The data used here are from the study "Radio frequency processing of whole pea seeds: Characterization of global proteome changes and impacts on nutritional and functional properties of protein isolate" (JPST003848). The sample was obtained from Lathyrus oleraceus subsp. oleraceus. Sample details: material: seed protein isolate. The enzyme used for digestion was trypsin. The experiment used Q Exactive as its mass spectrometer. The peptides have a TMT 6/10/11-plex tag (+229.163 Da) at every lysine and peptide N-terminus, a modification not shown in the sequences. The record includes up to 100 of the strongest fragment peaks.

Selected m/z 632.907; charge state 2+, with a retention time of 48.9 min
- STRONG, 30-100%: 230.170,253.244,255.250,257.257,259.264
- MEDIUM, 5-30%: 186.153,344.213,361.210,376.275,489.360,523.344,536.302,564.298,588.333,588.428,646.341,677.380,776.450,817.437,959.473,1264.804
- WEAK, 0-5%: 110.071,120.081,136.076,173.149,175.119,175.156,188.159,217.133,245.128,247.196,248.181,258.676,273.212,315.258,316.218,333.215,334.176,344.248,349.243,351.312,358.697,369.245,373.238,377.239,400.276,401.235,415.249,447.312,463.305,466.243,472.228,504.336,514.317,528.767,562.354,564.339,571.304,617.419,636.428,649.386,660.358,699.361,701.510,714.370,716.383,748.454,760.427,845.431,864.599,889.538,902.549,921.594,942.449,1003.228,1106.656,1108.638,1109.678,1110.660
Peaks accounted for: {"y1": 376.275, "y2": 489.360, "y3": 588.428, "y4": 701.510, "y6": 921.594, "b1": 344.213, "b2": 401.235, "b3": 564.298, "b4": 677.380, "b5": 776.450, "b6": 889.538, "b4-NH3": 660.358, "a1": 316.218, "a2": 373.238, "a3": 536.302, "a4": 649.386, "a5": 748.454, "parent": 1264.804, "immonium Y": 136.076, "whole tag": 230.170}
What it could be:
1. NGYIVIK (prob. 99%)
Mods: only the fixed ones; Elemental formula: C54[13C]8H103N11[15N]2O14; Bond coverage: 6 of 6; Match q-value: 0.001; Precursor neutral mass: 1263.799 Da; Order not fixed by the main ion series: none